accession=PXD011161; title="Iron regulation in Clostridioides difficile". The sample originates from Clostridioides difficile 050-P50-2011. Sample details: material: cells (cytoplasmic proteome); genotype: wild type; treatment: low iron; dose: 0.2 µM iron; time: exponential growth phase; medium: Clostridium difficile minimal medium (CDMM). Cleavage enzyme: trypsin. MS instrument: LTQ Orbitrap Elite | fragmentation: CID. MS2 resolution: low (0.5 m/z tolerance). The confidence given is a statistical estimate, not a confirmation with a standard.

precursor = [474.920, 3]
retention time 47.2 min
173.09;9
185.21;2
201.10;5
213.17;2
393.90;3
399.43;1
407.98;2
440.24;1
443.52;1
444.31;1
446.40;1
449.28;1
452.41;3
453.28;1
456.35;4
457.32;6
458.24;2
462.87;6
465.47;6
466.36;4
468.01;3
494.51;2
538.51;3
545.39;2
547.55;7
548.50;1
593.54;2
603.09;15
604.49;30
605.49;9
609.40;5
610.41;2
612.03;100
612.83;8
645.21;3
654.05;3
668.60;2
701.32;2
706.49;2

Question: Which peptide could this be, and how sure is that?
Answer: SLEENKIDAYIK
Estimated probability: 98%

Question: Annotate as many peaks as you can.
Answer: a2 = 173.09, b2 = 201.10, b8-H2O++ = 456.35, b8++ = 465.47, y9++ = 547.55, y10-H2O++ = 603.09, y5 = 609.40, y5 13C = 610.41, y10++ = 612.03, y11++ = 668.60, b6 = 701.32

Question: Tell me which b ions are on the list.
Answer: b2, b6 and b8.

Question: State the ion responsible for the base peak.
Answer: Peak at m/z 612.03, assigned y10++: the last 10 residues (EENKIDAYIK), charge 2+.

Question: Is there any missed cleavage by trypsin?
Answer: After K6; 1 in total.

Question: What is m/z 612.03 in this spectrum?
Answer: At m/z 612.03: y10++, corresponding to the last 10 residues (EENKIDAYIK), charge 2+.